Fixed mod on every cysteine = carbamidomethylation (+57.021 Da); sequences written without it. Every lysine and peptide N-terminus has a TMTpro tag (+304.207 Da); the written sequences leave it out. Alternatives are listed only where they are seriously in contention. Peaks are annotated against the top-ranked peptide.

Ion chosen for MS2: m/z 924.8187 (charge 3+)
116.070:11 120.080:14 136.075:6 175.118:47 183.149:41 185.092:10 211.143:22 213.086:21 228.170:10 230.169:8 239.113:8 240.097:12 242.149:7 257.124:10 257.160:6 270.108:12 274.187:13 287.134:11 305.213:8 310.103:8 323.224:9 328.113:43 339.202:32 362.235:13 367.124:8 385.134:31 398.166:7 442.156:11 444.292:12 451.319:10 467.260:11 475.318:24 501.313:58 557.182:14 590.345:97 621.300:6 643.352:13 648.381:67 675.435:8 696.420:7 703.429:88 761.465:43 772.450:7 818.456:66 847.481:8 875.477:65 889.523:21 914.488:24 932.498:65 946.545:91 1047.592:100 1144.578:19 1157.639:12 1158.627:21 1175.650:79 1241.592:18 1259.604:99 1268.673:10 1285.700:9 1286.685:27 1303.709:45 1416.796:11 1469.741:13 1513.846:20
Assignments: y1 = 175.118, y2 = 274.187, y4 = 444.292, y5 = 501.313, y6 = 648.381, y7 = 761.465, y8 = 889.523, y9 = 946.545, y10 = 1047.592, y11 = 1175.650, y12 = 1303.709, y13 = 1416.796, y14 = 1513.846, b1 = 362.235, b2 = 475.318, b3 = 590.345, b4 = 703.429, b5 = 818.456, b6 = 875.477, b7 = 932.498, b9 = 1144.578, b10 = 1259.604, b12 = 1469.741, y2-17 = 257.160, y11-18 = 1157.639, y11-17 = 1158.627, y12-18 = 1285.700, y12-17 = 1286.685, y12-18^2+ = 643.352, b7-18 = 914.488, b10-18 = 1241.592, a4 = 675.435, a6 = 847.481, internal-PL-28 = 183.149, internal-PD-28 = 185.092, internal-PL = 211.143, internal-PD = 213.086, internal-LQ = 242.149, internal-QQ = 257.124, internal-GPD = 270.108, internal-QTG = 287.134, internal-PDD = 328.113, internal-PLQ = 339.202, internal-GPDD = 385.134, internal-PLQQ = 467.260, imm F = 120.080, whole tag = 305.213
Best candidate: GLDLN[Deamidated]GGPDDPLQQTGQLFGGLVR (confidence 99%)
Formula: C115[13C]7H195N31[15N]2O40
Theoretical neutral mass: 2771.4415 Da
Intensity explained: 91%
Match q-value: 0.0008
Protein match: Band 3 anion transport protein (SLC4A1, P02730)
Protein positions: 361-384
Organism: Homo sapiens
Observed mass: 2771.434 Da

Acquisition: organism=Homo sapiens. Digestion of the proteins employed trypsin. Instrument = Orbitrap Exploris 480; fragmentation = HCD.